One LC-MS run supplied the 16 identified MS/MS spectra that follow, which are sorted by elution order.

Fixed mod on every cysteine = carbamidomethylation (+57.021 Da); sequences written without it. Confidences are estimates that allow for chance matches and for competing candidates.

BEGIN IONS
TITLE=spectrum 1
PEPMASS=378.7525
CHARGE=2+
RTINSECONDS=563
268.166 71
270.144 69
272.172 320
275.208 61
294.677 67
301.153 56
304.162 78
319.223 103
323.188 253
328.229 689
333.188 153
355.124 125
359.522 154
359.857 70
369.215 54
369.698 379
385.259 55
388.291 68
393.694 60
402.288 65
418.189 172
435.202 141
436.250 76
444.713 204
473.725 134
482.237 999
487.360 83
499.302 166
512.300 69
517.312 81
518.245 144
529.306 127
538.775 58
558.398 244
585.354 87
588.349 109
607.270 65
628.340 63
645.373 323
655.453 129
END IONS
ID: TPAVIKK - 99%
Precursor mass error: -0.1 ppm | Explained intensity: 23% | Bonds covered: 5 of 6
Peak annotations:
int. PAV	268.166
b3	270.144
y2	275.208
y6++	328.229
b4	369.215
y3	388.291
y4	487.360
y5	558.398
y6	655.453

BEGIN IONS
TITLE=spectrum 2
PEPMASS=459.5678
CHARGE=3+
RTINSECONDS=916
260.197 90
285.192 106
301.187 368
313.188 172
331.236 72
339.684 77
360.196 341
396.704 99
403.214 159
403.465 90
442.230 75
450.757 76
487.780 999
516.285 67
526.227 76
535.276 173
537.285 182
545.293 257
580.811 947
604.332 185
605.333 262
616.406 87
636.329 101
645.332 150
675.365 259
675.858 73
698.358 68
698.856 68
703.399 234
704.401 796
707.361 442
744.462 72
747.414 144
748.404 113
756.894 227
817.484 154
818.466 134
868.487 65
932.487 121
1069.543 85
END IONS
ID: SEADARPTNFIR - 90%
Precursor mass error: -2.1 ppm | Explained intensity: 31% | Bonds covered: 5 of 11
Peak annotations:
y8++	487.780
y9++	545.293
y10++	580.811
y11-H2O++	636.329
y11++	645.332
y6	747.414

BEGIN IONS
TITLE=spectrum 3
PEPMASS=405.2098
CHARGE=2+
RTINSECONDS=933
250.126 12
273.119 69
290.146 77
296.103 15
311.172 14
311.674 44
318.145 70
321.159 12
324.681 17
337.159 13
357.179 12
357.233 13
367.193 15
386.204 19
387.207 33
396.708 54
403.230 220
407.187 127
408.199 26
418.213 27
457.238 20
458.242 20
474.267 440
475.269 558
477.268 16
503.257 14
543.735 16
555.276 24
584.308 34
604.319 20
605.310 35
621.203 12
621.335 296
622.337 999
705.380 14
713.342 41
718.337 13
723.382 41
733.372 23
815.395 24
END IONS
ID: TSFANAAK - 90%
Precursor mass error: -3.5 ppm | Explained intensity: 34% | Bonds covered: 3 of 7
Peak annotations:
y6++	311.172
b3-H2O	318.145
y4-NH3	386.204
y4	403.230
b4	407.187
y5-NH3	457.238
y5	474.267
y6	621.335

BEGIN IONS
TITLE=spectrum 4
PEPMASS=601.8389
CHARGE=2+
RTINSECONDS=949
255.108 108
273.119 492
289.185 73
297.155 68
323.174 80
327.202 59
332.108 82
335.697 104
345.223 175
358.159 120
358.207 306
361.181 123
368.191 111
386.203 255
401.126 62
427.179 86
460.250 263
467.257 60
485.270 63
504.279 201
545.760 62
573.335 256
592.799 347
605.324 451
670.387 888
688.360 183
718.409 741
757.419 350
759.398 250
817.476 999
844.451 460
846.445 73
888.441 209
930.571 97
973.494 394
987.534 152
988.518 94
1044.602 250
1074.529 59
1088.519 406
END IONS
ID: SAGGIVLTGTAAGK - 90%
Precursor mass error: -2.8 ppm | Explained intensity: 43% | Bonds covered: 6 of 13
Peak annotations:
b4-H2O	255.108
b4	273.119
int. GGIV	327.202
a5	358.207
b5-H2O	368.191
b5	386.203
b6-H2O	467.257
b6	485.270
y6	504.279
y7	605.324
y8	718.409
y9	817.476
y12	1044.602
Probable co-eluting peptide: IDESSPLVDAR/2 at m/z 601.30, with b3 358.159, y3 361.181, y4 460.250, y5 573.335, y6 670.387, y7 757.419, y8 844.451, y9 973.494, y10 1088.519

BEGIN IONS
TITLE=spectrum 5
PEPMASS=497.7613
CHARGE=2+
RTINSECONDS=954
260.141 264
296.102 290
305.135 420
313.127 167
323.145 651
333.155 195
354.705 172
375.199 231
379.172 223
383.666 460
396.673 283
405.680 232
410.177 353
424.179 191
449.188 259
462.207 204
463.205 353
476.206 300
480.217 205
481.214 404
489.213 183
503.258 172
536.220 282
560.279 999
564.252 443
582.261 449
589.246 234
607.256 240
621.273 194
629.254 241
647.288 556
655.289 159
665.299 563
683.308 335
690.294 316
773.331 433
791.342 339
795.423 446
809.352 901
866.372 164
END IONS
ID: AQDFTLTAK - 90%
Precursor mass error: -5.1 ppm | Explained intensity: 5% | Bonds covered: 2 of 8
Peak annotations:
b4	462.207
y7	795.423

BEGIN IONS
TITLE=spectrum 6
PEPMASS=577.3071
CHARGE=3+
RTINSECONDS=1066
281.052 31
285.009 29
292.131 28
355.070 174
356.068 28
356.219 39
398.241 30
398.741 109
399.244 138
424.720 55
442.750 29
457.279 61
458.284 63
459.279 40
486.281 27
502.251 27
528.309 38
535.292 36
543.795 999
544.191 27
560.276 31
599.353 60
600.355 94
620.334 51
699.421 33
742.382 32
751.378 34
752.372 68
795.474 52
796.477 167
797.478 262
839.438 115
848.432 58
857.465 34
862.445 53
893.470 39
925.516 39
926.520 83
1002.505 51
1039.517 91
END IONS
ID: LIATDTIYPHTGQTAK - 90%
Precursor mass error: -3.0 ppm | Explained intensity: 8% | Bonds covered: 4 of 15
Peak annotations:
y7	742.382
y14++	752.372
y8	839.438
y9	1002.505
Probable co-eluting peptide: LLEPVAAPAAAK/2 at m/z 575.85, with b3 356.219, y5 457.279, y7 599.353, y9 795.474

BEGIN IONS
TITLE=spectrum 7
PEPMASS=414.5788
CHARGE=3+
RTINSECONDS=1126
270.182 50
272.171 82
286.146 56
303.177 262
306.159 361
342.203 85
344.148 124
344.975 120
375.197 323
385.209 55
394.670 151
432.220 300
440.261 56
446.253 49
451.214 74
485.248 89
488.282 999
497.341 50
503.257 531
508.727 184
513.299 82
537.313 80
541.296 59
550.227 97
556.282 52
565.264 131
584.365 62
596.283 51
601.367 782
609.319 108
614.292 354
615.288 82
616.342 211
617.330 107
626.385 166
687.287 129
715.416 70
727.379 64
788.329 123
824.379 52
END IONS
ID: IKAALELAEQR - 99%
Precursor mass error: +0.5 ppm | Explained intensity: 25% | Bonds covered: 5 of 10
Peak annotations:
y2	303.177
int. AALE	385.209
y3	432.220
y4-H2O	485.248
b5	497.341
y4	503.257
y5	616.342
b6	626.385
y6-H2O	727.379

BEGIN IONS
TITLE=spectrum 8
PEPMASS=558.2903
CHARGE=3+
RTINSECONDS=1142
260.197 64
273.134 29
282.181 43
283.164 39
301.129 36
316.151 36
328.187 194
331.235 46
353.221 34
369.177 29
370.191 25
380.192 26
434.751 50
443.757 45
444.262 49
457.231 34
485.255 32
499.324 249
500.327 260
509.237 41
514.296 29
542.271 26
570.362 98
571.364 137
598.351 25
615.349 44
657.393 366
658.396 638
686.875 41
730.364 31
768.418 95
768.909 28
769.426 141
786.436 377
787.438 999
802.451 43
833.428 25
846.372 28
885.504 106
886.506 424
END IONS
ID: HYGALQGLDKAETAAK - 90%
Precursor mass error: -5.4 ppm | Explained intensity: 3% | Bonds covered: 3 of 15
Peak annotations:
a2	273.134
b2	301.129
b5	542.271
y14++	686.875
y8	833.428
Probable co-eluting peptide: DLVESAPAALK/2 at m/z 557.31, with y2 260.197, b3 328.187, y3 331.235, b4 457.231, y5 499.324, y6 570.362, y7 657.393, y8 786.436, y9 885.504

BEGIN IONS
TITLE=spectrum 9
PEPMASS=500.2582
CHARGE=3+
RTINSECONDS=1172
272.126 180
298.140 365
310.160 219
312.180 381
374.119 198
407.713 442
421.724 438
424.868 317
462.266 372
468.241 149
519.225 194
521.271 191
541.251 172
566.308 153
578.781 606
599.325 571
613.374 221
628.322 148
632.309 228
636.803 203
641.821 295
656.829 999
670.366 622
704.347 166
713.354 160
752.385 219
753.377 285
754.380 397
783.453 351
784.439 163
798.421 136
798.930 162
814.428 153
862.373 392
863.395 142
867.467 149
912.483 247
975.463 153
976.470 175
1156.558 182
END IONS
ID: LLPAEIGTYNDHR - 90%
Precursor mass error: -3.2 ppm | Explained intensity: 16% | Bonds covered: 5 of 12
Peak annotations:
y2	312.180
y11+++	424.868
y4	541.251
y11++	636.803
y7	862.373
y8	975.463
y8 isotope	976.470

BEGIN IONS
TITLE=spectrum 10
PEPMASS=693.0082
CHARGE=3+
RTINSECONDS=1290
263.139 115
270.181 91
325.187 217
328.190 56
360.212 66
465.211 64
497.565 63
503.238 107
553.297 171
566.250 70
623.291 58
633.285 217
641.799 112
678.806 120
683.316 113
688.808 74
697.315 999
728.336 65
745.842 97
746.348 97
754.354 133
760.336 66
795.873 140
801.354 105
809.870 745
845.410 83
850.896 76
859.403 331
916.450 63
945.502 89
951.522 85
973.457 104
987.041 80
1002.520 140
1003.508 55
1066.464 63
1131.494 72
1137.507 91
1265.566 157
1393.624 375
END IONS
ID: VYAGSEHNHAAQQPQVLDI - 99%
Precursor mass error: +0.1 ppm | Explained intensity: 68% | Bonds covered: 9 of 18
Peak annotations:
b2	263.139
int. PQV	325.187
y3	360.212
int. PQVLD	553.297
b12++	633.285
b13-NH3++	688.808
b13++	697.315
b14++	745.842
b14++ isotope	746.348
b15-NH3++	801.354
b15++	809.870
b16-NH3++	850.896
b16++	859.403
b18++	973.457
b10	1066.464
b11	1137.507
b12	1265.566
b13	1393.624

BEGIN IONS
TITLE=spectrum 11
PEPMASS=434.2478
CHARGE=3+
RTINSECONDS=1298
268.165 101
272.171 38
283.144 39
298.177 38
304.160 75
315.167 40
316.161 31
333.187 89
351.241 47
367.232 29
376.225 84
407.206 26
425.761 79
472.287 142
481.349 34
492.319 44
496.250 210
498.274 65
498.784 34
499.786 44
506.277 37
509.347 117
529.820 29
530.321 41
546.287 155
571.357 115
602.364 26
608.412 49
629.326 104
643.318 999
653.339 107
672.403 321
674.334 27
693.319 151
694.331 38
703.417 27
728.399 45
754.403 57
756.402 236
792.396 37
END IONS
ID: KLPAVVM(ox)LEER - 90%
Precursor mass error: -0.4 ppm | Explained intensity: 21% | Bonds covered: 4 of 10
Peak annotations:
y2	304.160
b8-H2O++	425.761
a5	481.349
b5-NH3	492.319
b5	509.347
y4	546.287
b6	608.412
y5-CH4SO	629.326
y5	693.319
y6	792.396
Probable co-eluting peptide: ILFYTGR/2 at m/z 435.25, with y3 333.187, y4 496.250, y5 643.318, y6 756.402

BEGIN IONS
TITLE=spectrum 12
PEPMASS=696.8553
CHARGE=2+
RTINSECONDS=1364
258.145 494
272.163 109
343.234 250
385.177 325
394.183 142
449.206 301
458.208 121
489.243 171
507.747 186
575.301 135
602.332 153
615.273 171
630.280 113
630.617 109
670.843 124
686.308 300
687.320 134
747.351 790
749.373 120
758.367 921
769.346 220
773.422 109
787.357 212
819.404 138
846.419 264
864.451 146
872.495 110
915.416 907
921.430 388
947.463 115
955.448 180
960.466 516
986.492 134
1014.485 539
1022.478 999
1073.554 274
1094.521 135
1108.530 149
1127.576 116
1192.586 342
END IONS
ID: SLGITYPEEIDR - 90%
Precursor mass error: +2.0 ppm | Explained intensity: 28% | Bonds covered: 5 of 11
Peak annotations:
b3	258.145
y6	758.367
y7	921.430
y8	1022.478
y10	1192.586

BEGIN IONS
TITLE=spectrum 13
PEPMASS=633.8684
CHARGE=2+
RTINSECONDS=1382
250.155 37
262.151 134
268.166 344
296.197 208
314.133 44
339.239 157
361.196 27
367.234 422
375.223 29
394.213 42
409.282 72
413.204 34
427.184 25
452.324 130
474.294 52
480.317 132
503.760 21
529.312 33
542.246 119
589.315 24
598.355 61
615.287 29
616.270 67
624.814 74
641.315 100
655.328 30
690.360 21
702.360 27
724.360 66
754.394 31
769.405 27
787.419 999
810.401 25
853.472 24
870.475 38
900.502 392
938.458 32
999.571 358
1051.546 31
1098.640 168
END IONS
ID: APVVIPTDVEVK - 99%
Precursor mass error: -0.7 ppm | Explained intensity: 85% | Bonds covered: 9 of 11
Peak annotations:
b3-H2O	250.155
b3	268.166
int. PVV	296.197
int. PTD	314.133
a4	339.239
b4	367.234
y3	375.223
y7++	394.213
int. PVVI	409.282
int. PTDV	413.204
a5	452.324
y4	474.294
b5	480.317
int. PTDVE	542.246
y5	589.315
y11++	598.355
int. PTDVEV	641.315
y6	690.360
y7-H2O	769.405
y7	787.419
y8	900.502
y9	999.571
y10	1098.640

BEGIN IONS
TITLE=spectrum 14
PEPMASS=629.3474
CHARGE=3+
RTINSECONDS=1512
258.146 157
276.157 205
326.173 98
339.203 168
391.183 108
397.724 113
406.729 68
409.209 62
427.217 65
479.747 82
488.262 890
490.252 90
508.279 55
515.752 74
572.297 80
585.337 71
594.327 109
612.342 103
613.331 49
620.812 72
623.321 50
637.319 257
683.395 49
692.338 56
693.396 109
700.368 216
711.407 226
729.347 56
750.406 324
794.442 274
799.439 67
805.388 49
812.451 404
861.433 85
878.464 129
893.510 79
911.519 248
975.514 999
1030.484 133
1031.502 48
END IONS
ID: TVGKPVETVPQIFVDEK - 98%
Precursor mass error: +0.4 ppm | Explained intensity: 83% | Bonds covered: 10 of 16
Peak annotations:
b3	258.146
y2	276.157
int. PVE	326.173
int. PQI	339.203
y3	391.183
b8-H2O++	397.724
b8++	406.729
int. PVET	427.217
y8-NH3++	479.747
y8++	488.262
y4	490.252
int. PQIFV	585.337
y5	637.319
b7-H2O	693.396
int. PQIFVD	700.368
b7	711.407
y6	750.406
b8-H2O	794.442
b8	812.451
y7-NH3	861.433
y7	878.464
b9-H2O	893.510
b9	911.519
y8	975.514

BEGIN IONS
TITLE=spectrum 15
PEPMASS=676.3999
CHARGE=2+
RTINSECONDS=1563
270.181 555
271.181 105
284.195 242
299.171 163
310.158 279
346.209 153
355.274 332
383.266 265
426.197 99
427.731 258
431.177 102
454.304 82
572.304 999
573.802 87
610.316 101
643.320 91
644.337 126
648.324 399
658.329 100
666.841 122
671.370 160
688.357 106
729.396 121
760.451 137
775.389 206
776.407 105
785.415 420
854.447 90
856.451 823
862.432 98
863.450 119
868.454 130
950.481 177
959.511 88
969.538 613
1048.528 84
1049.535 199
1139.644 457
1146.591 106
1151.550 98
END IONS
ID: LVGLLANVPEAQK - 99%
Precursor mass error: -1.4 ppm | Explained intensity: 55% | Bonds covered: 8 of 12
Peak annotations:
b3	270.181
int. GLL	284.195
int. LAN	299.171
y3	346.209
b4	383.266
int. PEAQ	426.197
y5	572.304
y6	671.370
y7	785.415
y8	856.451
y9	969.538
y11	1139.644

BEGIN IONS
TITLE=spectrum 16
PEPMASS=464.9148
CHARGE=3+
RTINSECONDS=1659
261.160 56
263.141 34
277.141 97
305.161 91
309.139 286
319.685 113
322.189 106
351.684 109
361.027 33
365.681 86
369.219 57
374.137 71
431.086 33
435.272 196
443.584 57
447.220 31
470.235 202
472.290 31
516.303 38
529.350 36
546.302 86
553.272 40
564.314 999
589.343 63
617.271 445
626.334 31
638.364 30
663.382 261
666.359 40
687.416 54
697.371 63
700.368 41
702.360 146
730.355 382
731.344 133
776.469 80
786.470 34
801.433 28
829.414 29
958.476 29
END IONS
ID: SRPEM(ox)LVELFR - 99%
Precursor mass error: -0.4 ppm | Explained intensity: 76% | Bonds covered: 6 of 10
Peak annotations:
int. LF	261.160
y2-NH3	305.161
b5++	309.139
y2	322.189
b6++	365.681
int. PEM(ox)	374.137
y3	435.272
prec-CH4SO+++	443.584
b4	470.235
y4-H2O	546.302
b5-CH4SO	553.272
y4	564.314
b5	617.271
y5	663.382
b6-CH4SO	666.359
a6	702.360
b6	730.355
y6	776.469

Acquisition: Proteolysis was carried out with trypsin. Fragment spectra were generated by HCD and measured on Orbitrap Exploris 480.